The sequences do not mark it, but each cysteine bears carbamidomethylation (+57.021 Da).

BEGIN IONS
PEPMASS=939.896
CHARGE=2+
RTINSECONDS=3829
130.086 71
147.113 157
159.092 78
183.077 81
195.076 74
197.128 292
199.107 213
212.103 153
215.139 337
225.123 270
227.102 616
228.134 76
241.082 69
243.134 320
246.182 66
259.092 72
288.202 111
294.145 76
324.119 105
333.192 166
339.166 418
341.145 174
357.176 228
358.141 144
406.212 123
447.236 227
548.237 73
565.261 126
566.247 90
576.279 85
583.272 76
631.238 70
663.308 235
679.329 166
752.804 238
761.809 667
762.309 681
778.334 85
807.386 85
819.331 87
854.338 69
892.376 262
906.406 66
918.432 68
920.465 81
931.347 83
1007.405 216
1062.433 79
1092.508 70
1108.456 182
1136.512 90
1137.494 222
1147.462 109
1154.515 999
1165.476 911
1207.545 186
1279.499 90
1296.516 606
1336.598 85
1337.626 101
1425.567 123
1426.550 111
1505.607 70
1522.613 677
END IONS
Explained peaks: 147.113 = y1, 333.192 = y2, 447.236 = y3, 576.279 = y4, 663.308 = y5, 778.334 = y6, 892.376 = y7, 1007.405 = y8, 1108.456 = y9, 1165.476 = y10, 1296.516 = y11, 1425.567 = y12, 1522.613 = y13, 761.809 = y13^2+, 243.134 = b2, 357.176 = b3, 583.272 = b5, 130.086 = y1-NH3, 1147.462 = y10-H2O, 1279.499 = y11-NH3, 752.804 = y13-H2O^2+, 225.123 = b2-H2O, 339.166 = b3-H2O, 565.261 = b5-H2O, 566.247 = b5-NH3, 215.139 = a2, 199.107 = PE-CO internal, 212.103 = NP internal, 227.102 = PE internal, 228.134 = LN internal, 341.145 = NPE internal, 358.141 = PEM internal, 631.238 = PEMGTD internal, 159.092 = W immonium, 762.309 = y13^2+ M+1
Shortlist: {"ELNPEMGTDNDSENWK": "99%"}
Mods: none | Molecular formula: C77H115N21O32S | From protein: L-lactate dehydrogenase B chain (LDHB, P07195) | Order not shown by the fragments: E1-L2

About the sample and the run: Sample organism: Homo sapiens. For these spectra the fragmentation method was HCD.